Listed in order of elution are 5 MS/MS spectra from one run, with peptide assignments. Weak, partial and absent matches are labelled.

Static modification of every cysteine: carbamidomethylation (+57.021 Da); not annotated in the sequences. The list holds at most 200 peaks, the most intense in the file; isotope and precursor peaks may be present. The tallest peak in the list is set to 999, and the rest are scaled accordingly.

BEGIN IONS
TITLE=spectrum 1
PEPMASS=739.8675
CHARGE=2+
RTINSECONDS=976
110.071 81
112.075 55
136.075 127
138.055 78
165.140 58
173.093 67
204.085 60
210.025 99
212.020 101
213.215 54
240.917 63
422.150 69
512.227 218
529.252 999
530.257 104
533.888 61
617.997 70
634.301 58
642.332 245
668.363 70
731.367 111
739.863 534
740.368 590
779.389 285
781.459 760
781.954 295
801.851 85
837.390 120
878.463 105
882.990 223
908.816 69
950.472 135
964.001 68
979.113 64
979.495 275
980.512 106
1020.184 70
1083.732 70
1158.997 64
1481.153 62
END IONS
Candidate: YAAGHTVHLPPCR (0.90)
Peak labels: 110.071 [imm(H)]; 136.075 [imm(Y)]; 512.227 [y(4)-NH3]; 529.252 [y(4)]; 530.257 [y(4)+i]; 642.332 [y(5)]; 739.863 [p^2]; 740.368 [p^2+i]; 779.389 [y(6)]; 837.390 [b(8)]; 878.463 [y(7)]; 950.472 [b(9)]; 979.495 [y(8)]

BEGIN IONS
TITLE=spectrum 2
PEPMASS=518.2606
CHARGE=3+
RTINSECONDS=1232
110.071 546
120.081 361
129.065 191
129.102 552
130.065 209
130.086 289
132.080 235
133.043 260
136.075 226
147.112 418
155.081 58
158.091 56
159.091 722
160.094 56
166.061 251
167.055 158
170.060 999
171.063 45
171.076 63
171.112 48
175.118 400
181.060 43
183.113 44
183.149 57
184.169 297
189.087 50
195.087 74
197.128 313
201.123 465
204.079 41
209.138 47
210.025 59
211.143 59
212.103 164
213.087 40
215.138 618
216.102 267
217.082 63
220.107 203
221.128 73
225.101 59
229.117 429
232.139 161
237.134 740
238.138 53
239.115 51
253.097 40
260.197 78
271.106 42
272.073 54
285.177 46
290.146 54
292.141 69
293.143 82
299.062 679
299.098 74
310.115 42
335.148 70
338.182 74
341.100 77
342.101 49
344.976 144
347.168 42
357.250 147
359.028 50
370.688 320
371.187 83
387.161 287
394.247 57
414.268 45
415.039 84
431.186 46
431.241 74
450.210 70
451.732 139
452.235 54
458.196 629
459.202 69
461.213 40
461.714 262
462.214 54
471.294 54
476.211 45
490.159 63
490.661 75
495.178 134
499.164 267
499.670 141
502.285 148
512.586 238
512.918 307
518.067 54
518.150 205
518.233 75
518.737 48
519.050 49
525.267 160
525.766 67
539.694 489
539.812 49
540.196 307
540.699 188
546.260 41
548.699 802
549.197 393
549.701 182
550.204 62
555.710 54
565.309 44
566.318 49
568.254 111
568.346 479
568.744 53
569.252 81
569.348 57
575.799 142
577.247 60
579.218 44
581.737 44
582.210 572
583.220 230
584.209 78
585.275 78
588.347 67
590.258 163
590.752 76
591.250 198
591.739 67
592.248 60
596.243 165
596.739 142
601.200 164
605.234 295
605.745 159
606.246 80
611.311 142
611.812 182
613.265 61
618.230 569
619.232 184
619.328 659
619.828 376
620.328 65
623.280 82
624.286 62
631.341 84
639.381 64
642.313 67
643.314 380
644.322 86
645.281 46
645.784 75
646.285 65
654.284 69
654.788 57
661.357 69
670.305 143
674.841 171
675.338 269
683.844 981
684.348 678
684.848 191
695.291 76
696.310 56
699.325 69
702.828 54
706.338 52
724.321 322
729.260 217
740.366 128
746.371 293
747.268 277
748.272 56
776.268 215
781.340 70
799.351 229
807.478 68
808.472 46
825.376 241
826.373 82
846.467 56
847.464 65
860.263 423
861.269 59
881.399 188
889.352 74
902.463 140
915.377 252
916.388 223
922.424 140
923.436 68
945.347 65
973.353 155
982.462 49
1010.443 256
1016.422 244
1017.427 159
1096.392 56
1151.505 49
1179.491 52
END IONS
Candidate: WECNRPAAPGGPLK (0.90)
Peak labels: 129.102 [y(1)-H2O]; 130.086 [y(1)-NH3]; 133.043 [imm(C(cam))]; 147.112 [y(1)]; 159.091 [imm(W)]; 160.094 [imm(W)+i]; 260.197 [y(2)]; 357.250 [y(3)]; 414.268 [y(4)]; 471.294 [y(5)]; 512.586 [p-NH3^3]; 512.918 [p-NH3^3+i]; 568.346 [y(6)]; 569.348 [y(6)+i]; 590.258 [b(11)-NH3^2]; 619.328 [y(12)^2]; 619.828 [y(12)^2+i]; 620.328 [y(12)^2+2i]; 639.381 [y(7)]; 674.841 [y(13)-H2O^2]; 675.338 [y(13)-NH3^2]; 683.844 [y(13)^2]; 684.348 [y(13)^2+i]; 684.848 [y(13)^2+2i]; 807.478 [y(9)]; 1179.491 [b(11)-NH3]

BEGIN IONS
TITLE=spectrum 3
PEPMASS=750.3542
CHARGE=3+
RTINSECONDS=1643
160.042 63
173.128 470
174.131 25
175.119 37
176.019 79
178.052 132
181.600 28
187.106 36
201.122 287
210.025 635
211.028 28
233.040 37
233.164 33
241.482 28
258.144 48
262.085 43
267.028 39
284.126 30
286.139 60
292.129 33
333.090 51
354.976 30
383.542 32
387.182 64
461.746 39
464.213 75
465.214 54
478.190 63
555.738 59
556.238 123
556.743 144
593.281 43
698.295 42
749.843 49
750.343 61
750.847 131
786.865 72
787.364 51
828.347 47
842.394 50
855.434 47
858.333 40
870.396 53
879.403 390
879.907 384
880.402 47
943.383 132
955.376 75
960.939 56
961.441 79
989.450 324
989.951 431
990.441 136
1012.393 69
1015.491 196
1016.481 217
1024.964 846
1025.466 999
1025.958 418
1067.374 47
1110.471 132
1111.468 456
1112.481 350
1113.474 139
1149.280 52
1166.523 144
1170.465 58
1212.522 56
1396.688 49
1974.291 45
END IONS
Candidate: TVAGYGQYSRPAEFETTSER (0.90)
Peak labels: 173.128 [a(2)]; 174.131 [a(2)+i]; 175.119 [y(1)]; 201.122 [b(2)]; 292.129 [int AGY]; 593.281 [y(5)]; 786.865 [y(13)^2]; 787.364 [y(13)^2+i]; 842.394 [y(14)-NH3^2]; 870.396 [b(16)-H2O^2]; 879.403 [b(16)^2]; 879.907 [b(16)^2+i]; 880.402 [b(16)^2+2i]; 960.939 [y(16)^2]; 961.441 [y(16)^2+i]; 989.450 [y(17)^2]; 989.951 [y(17)^2+i]; 1024.964 [y(18)^2]; 1025.466 [y(18)^2+i]; 1166.523 [y(10)]

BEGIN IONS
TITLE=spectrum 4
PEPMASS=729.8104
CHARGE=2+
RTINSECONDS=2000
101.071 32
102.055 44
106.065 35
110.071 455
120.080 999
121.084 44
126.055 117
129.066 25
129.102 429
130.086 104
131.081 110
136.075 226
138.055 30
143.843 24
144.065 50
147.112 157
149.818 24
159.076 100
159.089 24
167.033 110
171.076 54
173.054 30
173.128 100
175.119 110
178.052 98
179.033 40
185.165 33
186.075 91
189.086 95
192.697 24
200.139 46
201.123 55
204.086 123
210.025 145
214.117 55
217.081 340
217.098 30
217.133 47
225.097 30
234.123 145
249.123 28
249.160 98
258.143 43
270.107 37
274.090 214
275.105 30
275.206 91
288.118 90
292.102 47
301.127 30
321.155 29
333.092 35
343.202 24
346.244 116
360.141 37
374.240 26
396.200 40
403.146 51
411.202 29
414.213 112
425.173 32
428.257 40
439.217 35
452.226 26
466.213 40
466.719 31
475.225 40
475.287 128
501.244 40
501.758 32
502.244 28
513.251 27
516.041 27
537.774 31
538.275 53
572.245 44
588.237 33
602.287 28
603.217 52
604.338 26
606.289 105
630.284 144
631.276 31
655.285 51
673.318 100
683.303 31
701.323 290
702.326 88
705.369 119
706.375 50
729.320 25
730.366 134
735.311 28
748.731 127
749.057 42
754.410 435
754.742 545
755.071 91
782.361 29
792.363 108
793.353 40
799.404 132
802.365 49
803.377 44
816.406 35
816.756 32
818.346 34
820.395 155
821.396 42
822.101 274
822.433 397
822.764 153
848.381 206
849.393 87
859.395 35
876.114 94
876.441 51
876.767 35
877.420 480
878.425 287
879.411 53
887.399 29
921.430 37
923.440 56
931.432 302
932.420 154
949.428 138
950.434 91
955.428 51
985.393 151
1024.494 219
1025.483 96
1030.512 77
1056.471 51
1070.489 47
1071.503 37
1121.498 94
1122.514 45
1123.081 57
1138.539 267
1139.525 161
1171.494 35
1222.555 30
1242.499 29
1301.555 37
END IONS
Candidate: TDADTYWCGIEK (0.90)
Peak labels: 102.055 [imm(E)]; 129.102 [y(1)-H2O]; 130.086 [y(1)-NH3]; 136.075 [imm(Y)]; 147.112 [y(1)]; 159.089 [imm(W)]; 189.086 [a(2)]; 217.081 [b(2)]; 258.143 [y(2)-H2O]; 270.107 [b(3)-H2O]; 288.118 [b(3)]; 403.146 [b(4)]; 606.289 [y(5)]; 792.363 [y(6)]; 955.428 [y(7)]; 1056.471 [y(8)]; 1171.494 [y(9)]
Further peaks fit a co-eluting peptide: LYHSEAFTVNFGDTEEAKK (3+, m/z 729.35): 275.206 [y(2)]; 346.244 [y(3)]; 414.213 [b(3)]; 475.287 [y(4)]; 501.244 [b(4)]; 630.284 [b(5)]; 701.323 [b(6)]; 705.369 [y(6)]; 820.395 [y(7)]; 877.420 [y(8)]; 1024.494 [y(9)]

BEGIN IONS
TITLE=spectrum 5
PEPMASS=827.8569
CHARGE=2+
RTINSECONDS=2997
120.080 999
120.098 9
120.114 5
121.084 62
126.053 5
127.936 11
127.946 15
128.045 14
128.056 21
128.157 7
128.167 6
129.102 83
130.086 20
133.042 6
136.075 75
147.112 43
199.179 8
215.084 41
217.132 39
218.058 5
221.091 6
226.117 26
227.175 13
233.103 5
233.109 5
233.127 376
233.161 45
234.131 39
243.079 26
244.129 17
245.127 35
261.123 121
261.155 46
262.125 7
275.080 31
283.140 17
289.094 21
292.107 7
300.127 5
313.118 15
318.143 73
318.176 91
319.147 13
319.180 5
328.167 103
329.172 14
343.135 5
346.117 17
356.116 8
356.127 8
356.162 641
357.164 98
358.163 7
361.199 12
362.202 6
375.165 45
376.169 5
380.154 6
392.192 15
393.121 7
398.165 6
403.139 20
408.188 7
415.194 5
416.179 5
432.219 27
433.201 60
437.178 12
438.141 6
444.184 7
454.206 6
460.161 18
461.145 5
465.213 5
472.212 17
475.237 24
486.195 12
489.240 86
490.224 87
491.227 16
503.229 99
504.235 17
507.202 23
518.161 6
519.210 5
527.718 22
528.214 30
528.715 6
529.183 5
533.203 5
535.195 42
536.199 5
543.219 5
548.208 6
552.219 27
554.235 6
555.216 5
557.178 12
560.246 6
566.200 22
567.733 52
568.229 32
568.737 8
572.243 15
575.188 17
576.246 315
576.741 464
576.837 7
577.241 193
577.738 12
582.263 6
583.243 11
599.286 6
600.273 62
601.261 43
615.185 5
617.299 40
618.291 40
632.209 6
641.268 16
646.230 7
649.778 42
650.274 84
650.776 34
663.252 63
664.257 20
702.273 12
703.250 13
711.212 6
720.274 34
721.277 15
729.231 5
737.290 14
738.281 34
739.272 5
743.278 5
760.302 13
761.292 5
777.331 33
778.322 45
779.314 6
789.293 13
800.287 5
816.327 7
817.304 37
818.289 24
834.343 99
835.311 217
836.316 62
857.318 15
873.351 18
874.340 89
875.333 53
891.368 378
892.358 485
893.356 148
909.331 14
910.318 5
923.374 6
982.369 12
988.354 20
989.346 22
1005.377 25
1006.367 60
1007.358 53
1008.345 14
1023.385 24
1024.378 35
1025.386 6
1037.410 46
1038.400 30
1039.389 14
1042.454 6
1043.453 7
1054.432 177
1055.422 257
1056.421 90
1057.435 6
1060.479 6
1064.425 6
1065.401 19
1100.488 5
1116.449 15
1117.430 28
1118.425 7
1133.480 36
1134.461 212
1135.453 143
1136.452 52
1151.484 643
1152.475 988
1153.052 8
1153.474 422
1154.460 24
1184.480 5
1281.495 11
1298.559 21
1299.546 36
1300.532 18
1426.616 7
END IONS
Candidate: HTYTSWDLEDMEK (0.65)
Peak labels: 129.102 [y(1)-H2O]; 130.086 [y(1)-NH3]; 136.075 [imm(Y)]; 147.112 [y(1)]; 375.165 [int TSW]; 376.169 [int TSW+i]; 415.194 [int WDL]; 437.178 [b(7)-H2O^2]; 503.229 [b(4)]; 504.235 [b(4)+i]; 567.733 [y(9)-H2O^2]; 572.243 [b(5)-H2O]; 576.741 [y(9)^2]; 577.241 [y(9)^2+i]; 577.738 [y(9)^2+2i]; 873.351 [b(7)-H2O]; 891.368 [b(7)]; 1133.480 [b(9)]; 1134.461 [y(9)-H2O]; 1152.475 [y(9)]; 1153.474 [y(9)+i]

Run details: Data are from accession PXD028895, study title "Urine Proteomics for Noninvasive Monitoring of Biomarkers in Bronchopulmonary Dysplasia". The specimen is from Homo sapiens. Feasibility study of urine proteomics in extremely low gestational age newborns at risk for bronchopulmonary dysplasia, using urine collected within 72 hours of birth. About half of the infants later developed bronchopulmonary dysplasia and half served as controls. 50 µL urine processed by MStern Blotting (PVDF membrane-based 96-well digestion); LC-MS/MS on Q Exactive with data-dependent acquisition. Sample conditions: material: urine; time: within 72 hours of birth; extract: MStern Blotting tryptic digest. Digest: trypsin. Instrument and fragmentation method: Q Exactive, HCD.